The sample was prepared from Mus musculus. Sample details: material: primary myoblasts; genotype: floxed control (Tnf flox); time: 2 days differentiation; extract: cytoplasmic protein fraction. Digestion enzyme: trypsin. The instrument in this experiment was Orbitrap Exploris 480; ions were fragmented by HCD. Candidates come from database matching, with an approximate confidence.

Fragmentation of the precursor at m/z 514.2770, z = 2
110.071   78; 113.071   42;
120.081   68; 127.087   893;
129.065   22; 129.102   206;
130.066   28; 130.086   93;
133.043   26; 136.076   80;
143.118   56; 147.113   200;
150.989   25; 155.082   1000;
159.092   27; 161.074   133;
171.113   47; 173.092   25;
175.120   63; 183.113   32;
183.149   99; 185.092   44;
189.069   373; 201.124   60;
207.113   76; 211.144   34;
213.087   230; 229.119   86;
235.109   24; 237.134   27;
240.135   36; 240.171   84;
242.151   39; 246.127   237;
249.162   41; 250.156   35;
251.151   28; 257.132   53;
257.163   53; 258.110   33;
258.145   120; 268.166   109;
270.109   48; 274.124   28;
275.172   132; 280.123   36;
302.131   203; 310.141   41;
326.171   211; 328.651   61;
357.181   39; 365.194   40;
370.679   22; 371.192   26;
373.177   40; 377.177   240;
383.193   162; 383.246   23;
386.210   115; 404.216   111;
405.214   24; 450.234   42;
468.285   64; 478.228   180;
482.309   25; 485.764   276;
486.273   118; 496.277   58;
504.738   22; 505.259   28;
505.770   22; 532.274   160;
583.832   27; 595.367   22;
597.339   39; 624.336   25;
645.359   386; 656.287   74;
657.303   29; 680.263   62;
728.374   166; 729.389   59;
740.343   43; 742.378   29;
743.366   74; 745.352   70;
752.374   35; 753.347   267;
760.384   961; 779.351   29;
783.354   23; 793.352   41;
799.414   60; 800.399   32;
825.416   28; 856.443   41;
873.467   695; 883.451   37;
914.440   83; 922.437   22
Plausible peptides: {"GPLDLQEQK": "99%"}
Formula: C44H74N12O16; Mass error: +4.7 ppm; Cleavages seen: 8 of 8; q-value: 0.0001; Protein: Cullin-7 (Cul7, Q8VE73); Residues: 1501-1509; Protein's organism: Mus musculus; Precursor neutral mass: 1026.539 Da; Residues the ladder does not order: none
Ions assigned: 147.113 [y1] | 275.172 [y2] | 404.216 [y3] | 532.274 [y4] | 645.359 [y5] | 760.384 [y6] | 873.467 [y7] | 485.764 [y8++] | 155.082 [b2] | 268.166 [b3] | 383.193 [b4] | 496.277 [b5] | 624.336 [b6] | 129.102 [y1-H2O] | 130.086 [y1-NH3] | 257.163 [y2-H2O] | 258.145 [y2-NH3] | 742.378 [y6-H2O] | 856.443 [y7-NH3] | 250.156 [b3-H2O] | 127.087 [a2] | 240.171 [a3] | 468.285 [a5] | 183.149 [int(PL-CO)] | 201.124 [int(LD-CO)] | 211.144 [int(PL)] | 229.119 [int(LD)] | 242.151 [int(LQ)] | 258.110 [int(QE)] | 326.171 [int(PLD)] | 371.192 [int(LQE)]